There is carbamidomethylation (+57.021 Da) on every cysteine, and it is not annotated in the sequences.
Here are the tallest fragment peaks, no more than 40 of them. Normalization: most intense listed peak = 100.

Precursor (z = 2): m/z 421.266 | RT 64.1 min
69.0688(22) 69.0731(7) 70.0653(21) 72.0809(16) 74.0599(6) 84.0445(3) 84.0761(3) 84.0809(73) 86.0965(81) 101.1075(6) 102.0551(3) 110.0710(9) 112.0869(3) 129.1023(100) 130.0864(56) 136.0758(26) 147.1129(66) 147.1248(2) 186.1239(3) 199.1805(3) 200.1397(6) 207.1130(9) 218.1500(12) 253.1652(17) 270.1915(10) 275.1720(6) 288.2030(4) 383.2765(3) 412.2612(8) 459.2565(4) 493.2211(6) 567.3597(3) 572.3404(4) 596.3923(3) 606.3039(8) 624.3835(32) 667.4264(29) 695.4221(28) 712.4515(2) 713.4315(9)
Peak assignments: 70.0653 (imm. P) | 84.0809 (imm. K-17) | 86.0965 (imm. L/I) | 101.1075 (imm. K) | 112.0869 (imm. R-17) | 129.1023 (y1-18) | 130.0864 (y1-17) | 147.1129 (y1) | 200.1397 (y2-18) | 218.1500 (y2) | 253.1652 (b2-17) | 270.1915 (b2) | 275.1720 (y3) | 383.2765 (b3) | 412.2612 (p-18(2+)) | 459.2565 (y5) | 567.3597 (b5) | 572.3404 (y6) | 596.3923 (a6) | 624.3835 (b6) | 667.4264 (a7) | 695.4221 (b7)
Candidate: IRLPSGAK
ID confidence: very high
Mods: none
Molecular formula: C37H68N12O10
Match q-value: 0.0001
Protein match: Large ribosomal subunit protein uL2 (rpl-8, Q9XVF7)
Protein's organism: Caenorhabditis elegans
Observed mass: 840.517 Da
Order not shown by the fragments: I1-R2, P4-S5

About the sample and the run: The sample analysed here came from Caenorhabditis elegans. The sample: material: whole animals, neuronal proteins labelled by TurboID; genotype: pkc-1(nj3) loss of function; pan-neuronal TurboID; time: young adult; extract: streptavidin-enriched proteins, total peptides. Enzyme used for proteolysis: trypsin. Fragmentation by HCD; spectra measured on Q Exactive HF.